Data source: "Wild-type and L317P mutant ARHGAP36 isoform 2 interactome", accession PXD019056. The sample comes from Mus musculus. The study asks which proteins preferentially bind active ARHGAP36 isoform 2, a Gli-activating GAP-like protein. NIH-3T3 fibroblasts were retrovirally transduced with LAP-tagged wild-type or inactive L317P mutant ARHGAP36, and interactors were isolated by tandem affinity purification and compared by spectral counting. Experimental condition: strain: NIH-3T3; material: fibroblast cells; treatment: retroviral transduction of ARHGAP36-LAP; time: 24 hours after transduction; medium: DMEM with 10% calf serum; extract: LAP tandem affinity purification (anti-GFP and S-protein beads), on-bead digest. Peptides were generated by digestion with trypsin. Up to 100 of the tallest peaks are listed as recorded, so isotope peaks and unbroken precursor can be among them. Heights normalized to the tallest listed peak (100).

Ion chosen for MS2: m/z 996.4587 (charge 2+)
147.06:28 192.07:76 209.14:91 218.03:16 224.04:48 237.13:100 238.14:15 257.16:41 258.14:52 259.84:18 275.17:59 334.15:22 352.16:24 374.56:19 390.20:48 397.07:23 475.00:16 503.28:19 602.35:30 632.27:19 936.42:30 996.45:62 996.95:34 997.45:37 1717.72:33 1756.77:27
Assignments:
275.17	y2+
390.20	y3+
503.28	y4+
602.35	y5+
237.13	b2+
352.16	b3+
1717.72	b15+
257.16	y2-H2O+
258.14	y2-NH3+
334.15	b3-H2O+
936.42	b9-H2O+
209.14	a2+
996.45	precursor++
238.14	b2+ isotope
996.95	precursor++ isotope
997.45	precursor++ 2nd isotope
Peptide matches:
- HVDTNTQSAC[+71.0371]FDVIDQK (confidence 0.90)
Molecular formula: C83H130N24O31S
Monoisotopic mass: 1990.9055 Da
Mass error: -1.3 ppm
Bonds covered: 6 of 16
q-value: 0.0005
Protein match: Protein PRRC2C (Prrc2c, Q3TLH4)
Position in protein: 861-877
Protein's organism: Mus musculus
Precursor neutral mass: 1990.903 Da